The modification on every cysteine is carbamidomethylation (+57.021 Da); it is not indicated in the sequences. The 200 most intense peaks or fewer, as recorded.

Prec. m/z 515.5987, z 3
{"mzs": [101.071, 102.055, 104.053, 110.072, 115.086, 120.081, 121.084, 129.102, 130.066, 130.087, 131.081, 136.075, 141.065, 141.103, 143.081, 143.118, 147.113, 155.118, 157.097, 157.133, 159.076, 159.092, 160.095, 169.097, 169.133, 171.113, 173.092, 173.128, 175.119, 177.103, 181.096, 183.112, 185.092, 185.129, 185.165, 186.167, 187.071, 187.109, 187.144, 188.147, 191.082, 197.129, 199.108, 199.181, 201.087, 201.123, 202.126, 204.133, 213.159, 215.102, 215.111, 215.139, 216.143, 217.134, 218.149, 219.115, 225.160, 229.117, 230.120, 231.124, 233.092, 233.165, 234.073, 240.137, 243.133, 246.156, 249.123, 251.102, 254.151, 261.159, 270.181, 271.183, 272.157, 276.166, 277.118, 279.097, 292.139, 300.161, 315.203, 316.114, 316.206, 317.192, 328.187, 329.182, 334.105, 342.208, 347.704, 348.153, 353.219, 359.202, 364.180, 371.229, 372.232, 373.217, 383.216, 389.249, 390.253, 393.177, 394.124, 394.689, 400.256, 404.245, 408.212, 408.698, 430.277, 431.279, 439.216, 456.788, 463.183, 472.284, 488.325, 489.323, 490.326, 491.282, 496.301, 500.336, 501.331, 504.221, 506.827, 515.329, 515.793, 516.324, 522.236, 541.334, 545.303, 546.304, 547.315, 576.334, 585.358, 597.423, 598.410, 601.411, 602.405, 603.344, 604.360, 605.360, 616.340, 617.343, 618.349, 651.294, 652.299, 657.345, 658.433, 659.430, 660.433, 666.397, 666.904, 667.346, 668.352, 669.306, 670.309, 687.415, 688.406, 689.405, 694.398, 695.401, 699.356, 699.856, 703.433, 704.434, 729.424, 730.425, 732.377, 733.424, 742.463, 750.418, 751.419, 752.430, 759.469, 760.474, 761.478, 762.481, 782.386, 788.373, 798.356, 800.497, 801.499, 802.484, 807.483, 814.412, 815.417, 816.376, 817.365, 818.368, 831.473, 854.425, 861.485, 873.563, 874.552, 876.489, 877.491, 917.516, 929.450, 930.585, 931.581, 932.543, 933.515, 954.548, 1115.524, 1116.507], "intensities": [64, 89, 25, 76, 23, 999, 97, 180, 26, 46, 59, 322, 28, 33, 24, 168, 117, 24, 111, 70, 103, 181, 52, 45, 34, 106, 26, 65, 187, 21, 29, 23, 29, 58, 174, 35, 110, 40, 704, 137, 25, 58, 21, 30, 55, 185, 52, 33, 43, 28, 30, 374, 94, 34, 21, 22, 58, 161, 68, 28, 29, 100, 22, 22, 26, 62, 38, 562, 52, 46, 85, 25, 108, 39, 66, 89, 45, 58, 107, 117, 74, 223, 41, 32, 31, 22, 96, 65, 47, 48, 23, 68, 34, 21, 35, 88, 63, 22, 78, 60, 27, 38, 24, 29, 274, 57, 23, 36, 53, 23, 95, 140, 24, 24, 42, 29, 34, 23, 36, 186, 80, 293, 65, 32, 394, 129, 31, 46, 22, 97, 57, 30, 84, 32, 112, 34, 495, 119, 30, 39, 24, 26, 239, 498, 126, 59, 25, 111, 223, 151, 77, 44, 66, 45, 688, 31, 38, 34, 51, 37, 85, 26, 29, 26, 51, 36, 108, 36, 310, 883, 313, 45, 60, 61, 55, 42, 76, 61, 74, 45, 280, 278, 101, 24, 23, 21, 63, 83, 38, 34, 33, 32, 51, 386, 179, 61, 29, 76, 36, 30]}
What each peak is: 175.119 -> y1 | 246.156 -> y2 | 317.192 -> y3 | 430.277 -> y4 | 545.303 -> y5 | 616.340 -> y6 | 729.424 -> y7 | 876.489 -> y8 | 699.356 -> y13^2+ | 929.450 -> b8 | 651.294 -> b6-H2O | 798.356 -> b7-H2O | 217.134 -> a2 | 292.139 -> int(PGH) | 102.055 -> immonium E | 110.072 -> immonium H | 120.081 -> immonium F | 121.084 -> immonium F isotope | 431.279 -> y4 isotope | 546.304 -> y5 isotope | 617.343 -> y6 isotope | 618.349 -> y6 2nd isotope | 652.299 -> b6-H2O isotope | 699.856 -> y13^2+ isotope | 730.425 -> y7 isotope | 877.491 -> y8 isotope
Leading candidate: FPGHTEFLADLAAR, probability 99%
PTMs: none
Formula: C71H105N19O20
Calculated monoisotopic mass: 1543.7783 Da
Error: -2.6 ppm
Intensity explained: 19%
Observed mass: 1543.774 Da
Residues the ladder does not order: P2-E6
Probable second peptide in the scan: VGITGLVLTR (2+, m/z 514.83): 157.097 -> b2 | 270.181 -> b3 | 276.166 -> y2 | 371.229 -> b4 | 389.249 -> y3 | 541.334 -> b6 | 759.469 -> y7

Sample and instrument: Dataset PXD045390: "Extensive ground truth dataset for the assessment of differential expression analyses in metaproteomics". Protease used: trypsin. MS/MS on Orbitrap Exploris 480, fragmentation by HCD.